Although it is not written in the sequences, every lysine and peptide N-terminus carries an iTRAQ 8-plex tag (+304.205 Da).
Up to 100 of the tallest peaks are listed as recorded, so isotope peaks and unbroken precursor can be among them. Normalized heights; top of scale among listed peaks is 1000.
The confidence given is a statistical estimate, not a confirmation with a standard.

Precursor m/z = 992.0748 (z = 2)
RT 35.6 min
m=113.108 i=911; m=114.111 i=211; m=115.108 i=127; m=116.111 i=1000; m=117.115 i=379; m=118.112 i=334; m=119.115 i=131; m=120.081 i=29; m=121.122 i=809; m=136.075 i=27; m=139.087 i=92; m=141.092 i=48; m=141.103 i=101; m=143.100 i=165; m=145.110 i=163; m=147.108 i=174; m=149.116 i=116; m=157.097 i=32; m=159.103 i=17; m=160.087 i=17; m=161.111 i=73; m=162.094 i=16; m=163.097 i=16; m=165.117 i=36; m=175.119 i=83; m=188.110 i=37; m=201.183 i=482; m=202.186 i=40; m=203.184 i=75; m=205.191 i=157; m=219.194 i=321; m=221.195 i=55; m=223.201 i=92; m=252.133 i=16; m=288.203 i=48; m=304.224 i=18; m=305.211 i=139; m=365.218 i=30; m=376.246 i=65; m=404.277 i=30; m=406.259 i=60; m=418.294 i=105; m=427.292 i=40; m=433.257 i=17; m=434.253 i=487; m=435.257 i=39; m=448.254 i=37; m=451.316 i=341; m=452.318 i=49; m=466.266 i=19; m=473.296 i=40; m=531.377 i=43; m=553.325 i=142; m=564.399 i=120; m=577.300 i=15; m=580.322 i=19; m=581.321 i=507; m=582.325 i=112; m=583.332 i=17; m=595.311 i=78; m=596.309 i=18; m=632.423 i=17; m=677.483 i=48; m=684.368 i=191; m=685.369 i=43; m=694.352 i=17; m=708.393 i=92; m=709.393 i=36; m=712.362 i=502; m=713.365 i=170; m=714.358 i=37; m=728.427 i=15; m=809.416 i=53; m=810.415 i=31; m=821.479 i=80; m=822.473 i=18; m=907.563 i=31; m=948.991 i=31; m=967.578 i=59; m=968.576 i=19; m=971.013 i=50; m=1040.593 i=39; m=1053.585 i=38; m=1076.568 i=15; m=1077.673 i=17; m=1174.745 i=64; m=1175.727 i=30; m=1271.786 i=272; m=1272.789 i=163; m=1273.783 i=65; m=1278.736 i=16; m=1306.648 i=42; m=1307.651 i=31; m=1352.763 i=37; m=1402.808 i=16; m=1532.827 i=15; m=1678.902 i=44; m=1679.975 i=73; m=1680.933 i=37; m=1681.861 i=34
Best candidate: EFMPPGLTEIIK
Estimated confidence: 99%
Next best: none close
Modifications: only the fixed ones
Monoisotopic mass: 1982.1372 Da
Precursor mass error: -1.1 ppm
Explained intensity: 66%
Cleavages seen: 9 of 11
Taxon: Acanthochromis polyacanthus
Order taken from the database: G6-L7, T8-E9
Fragment assignments: y_1 = 451.316 | y_2 = 564.399 | y_3 = 677.483 | y_5 = 907.563 | y_7 = 1077.673 | y_9 = 1271.786 | y_10 = 1402.808 | b_1 = 434.253 | b_2 = 581.321 | b_3 = 712.362 | b_4 = 809.416 | b_7 = 1076.568 | b_9 = 1306.648 | b_11 = 1532.827 | b_3-H2O = 694.352 | a_1 = 406.259 | a_2 = 553.325 | a_3 = 684.368 | internal PPG = 252.133 | internal PPGL = 365.218 | internal PPGLT = 466.266 | whole tag = 305.211 | reporter ion = 113.108 | reporter ion = 114.111 | reporter ion = 115.108 | reporter ion = 116.111 | reporter ion = 117.115 | reporter ion = 118.112 | reporter ion = 119.115 | reporter ion = 121.122 | b_1 13C = 435.257 | y_1 13C = 452.318 | b_2 13C = 582.325 | b_2 13C2 = 583.332 | a_3 13C = 685.369 | b_3 13C = 713.365 | b_4 13C = 810.415 | y_9 13C = 1272.789 | y_9 13C2 = 1273.783 | b_9 13C = 1307.651

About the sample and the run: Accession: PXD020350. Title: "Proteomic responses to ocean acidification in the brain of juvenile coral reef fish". The sample material stems from Acanthochromis polyacanthus. Recorded for this sample: material: whole brain; time: juvenile, 5 weeks old; extract: protein, tryptic peptides, SCX fractionated; mixed channels: control and elevated CO2 (short-term, long-term, inter-generational) for sensitive and tolerant parental phenotypes. Enzyme: trypsin. Note that the instrument was Q Exactive HF.